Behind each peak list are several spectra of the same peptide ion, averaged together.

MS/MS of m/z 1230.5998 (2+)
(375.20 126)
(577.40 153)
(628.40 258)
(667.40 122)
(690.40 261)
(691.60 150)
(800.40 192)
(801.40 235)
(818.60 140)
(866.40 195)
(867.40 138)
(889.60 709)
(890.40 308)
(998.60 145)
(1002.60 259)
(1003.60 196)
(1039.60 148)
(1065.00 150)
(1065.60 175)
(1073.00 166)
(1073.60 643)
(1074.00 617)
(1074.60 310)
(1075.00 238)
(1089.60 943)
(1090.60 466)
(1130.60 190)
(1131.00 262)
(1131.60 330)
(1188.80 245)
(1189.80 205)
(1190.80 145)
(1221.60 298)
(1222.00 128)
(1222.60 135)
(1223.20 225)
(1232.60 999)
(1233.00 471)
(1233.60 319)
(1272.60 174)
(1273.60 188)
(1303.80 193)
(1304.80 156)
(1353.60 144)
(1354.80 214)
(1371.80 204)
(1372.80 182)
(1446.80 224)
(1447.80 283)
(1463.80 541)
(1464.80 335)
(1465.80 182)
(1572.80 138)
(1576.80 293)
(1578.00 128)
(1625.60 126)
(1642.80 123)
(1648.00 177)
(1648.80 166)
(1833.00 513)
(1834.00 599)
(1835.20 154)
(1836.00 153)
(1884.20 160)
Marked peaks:
  375.20 y3
  577.40 y5
  628.40 b6
  667.40 b7-18
  690.40 y6
  691.60 y6 isotope
  800.40 y7-18
  801.40 y7-17
  818.60 y7
  866.40 b9-18
  889.60 y8
  890.40 y8 isotope
  1002.60 y9
  1003.60 y9 isotope
  1073.60 y20^2+
  1089.60 y10
  1090.60 y10 isotope
  1131.00 y21^2+
  1188.80 y11
  1189.80 y11 isotope
  1221.60 parent-18^2+
  1272.60 b12
  1303.80 y12
  1304.80 y12 isotope
  1353.60 b13-18
  1354.80 b13-17
  1371.80 b13
  1372.80 b13 isotope
  1446.80 y13-17
  1463.80 y13
  1464.80 y13 isotope
  1576.80 y14
  1578.00 y14 isotope
  1642.80 b16
  1648.00 y15
  1648.80 y15 isotope
  1833.00 y17
  1834.00 y17 isotope
  1884.20 b18
Rank 1: SINPTDGQAIC(+57.02)DVSLAQISDVEK
Confidence: 99%
PTMs: carbamidomethylation on C11
Monoisotopic mass: 2459.1850 Da
Order not shown by the fragments: S1-I2, P4-D6, G7-Q8, S19-D20, V21-K23

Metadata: The analysed material came from Danio rerio. Fragmentation: CID. The fragment scans are low resolution (about ±0.5 m/z).